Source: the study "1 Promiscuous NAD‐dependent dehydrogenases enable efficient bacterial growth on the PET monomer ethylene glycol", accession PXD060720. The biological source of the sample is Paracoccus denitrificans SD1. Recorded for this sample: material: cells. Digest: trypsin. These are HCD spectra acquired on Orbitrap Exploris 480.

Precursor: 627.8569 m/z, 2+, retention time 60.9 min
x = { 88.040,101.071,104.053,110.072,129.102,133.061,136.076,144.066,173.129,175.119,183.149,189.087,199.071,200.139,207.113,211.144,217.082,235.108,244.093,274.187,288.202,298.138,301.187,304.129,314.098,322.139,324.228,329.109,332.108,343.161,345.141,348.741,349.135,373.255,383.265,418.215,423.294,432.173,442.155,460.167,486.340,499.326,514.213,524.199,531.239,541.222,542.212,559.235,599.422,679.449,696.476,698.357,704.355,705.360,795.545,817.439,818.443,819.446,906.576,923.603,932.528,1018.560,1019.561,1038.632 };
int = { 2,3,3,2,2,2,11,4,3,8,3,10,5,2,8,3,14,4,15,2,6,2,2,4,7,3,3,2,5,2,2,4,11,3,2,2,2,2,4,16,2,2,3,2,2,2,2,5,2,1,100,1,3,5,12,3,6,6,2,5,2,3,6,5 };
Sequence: DTDQVPIIVVR
P(correct): 99%
Modifications: none
Chemical formula: C55H95N15O18
Calculated mass: 1253.6980 Da
Precursor mass error: +1.0 ppm
Explained intensity: 69%
Backbone bonds with an ion: 9 of 10
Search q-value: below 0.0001
Organism: Paracoccus denitrificans
Precursor neutral mass: 1253.699 Da
Order taken from the database: D1-T2
Identified fragments:
y(1)	175.119
y(2)	274.187
y(3)	373.255
y(4)	486.340
y(5)	599.422
y(6)	696.476
y(6)++	348.741
y(7)	795.545
y(8)	923.603
y(9)	1038.632
b(2)	217.082
b(3)	332.108
b(4)	460.167
b(5)	559.235
y(6)-NH3	679.449
y(8)-NH3	906.576
b(2)-H2O	199.071
b(3)-H2O	314.098
b(4)-H2O	442.155
b(5)-H2O	541.222
b(5)-NH3	542.212
a(1)	88.040
a(2)	189.087
a(4)	432.173
a(5)	531.239
internal PI-CO	183.149
internal PI	211.144
internal DQ	244.093
internal PII	324.228
internal DQV	343.161
internal TDQ	345.141
internal VPII	423.294
immonium Q	101.071